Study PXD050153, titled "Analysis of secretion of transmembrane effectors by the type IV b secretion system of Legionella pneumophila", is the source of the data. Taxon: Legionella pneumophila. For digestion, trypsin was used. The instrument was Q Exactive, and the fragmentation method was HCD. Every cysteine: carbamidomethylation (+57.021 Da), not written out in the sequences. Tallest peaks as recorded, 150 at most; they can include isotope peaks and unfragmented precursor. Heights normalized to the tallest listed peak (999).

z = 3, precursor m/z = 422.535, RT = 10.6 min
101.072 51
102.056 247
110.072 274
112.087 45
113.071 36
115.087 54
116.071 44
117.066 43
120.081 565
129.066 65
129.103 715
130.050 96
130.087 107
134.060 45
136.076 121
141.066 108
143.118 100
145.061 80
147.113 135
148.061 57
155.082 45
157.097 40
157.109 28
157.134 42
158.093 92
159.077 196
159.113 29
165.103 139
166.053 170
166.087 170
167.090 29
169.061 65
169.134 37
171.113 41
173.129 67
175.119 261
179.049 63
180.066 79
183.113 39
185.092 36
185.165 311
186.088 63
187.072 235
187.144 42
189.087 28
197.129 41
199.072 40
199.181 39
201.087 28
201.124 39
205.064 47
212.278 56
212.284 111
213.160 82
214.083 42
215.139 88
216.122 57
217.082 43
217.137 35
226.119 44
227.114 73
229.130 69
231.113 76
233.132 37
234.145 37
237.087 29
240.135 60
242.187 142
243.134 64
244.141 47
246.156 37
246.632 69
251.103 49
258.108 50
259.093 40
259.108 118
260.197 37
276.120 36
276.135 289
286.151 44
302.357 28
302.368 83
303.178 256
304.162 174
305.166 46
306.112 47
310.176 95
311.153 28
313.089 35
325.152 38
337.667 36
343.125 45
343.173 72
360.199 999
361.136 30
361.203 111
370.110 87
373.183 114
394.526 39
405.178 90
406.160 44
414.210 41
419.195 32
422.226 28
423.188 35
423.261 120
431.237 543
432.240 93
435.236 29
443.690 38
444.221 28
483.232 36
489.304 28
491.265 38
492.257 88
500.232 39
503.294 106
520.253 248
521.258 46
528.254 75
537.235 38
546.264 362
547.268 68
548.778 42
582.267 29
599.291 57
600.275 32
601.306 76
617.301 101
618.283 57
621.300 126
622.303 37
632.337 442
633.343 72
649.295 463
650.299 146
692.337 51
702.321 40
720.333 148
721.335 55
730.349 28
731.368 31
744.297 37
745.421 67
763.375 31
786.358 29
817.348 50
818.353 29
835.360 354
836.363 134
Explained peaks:
175.12,y1
246.16,y2
303.18,y3
360.20,y4
431.24,y5
216.12,y5 2+
546.26,y6
617.30,y7
244.14,b2
373.18,b3
520.25,b4
649.30,b5
325.15,b5 2+
720.33,b6
835.36,b7
157.11,y1-H2O
158.09,y1-NH3
229.13,y2-NH3
286.15,y3-NH3
343.17,y4-NH3
414.21,y5-NH3
528.25,y6-H2O
599.29,y7-H2O
600.28,y7-NH3
227.11,b2-NH3
702.32,b6-H2O
817.35,b7-H2O
537.24,b11-H2O 2+
492.26,a4
621.30,a5
692.34,a6
101.07,int(AG-CO)
129.07,int(AG)
159.08,int(AD-CO)
186.09,int(AGG)
187.07,int(AD)
201.09,int(EA)
258.11,int(ADA)
406.16,int(EFE)
102.06,imm(E)
112.09,imm(R-NH3)
120.08,imm(F)
361.20,y4 M+1
432.24,y5 M+1
521.26,b4 M+1
547.27,y6 M+1
622.30,a5 M+1
650.30,b5 M+1
721.34,b6 M+1
818.35,b7-H2O M+1
836.36,b7 M+1
Peptide matches:
#1 SREFEADAGGAR, 99%
Mods: none | Calculated mass: 1264.5796 Da | Intensity explained: 49% | Source protein: Protease HtpX (htpX, Q5ZZ31) | Residues: 201-212 | Order not fixed by the main ion series: S1-R2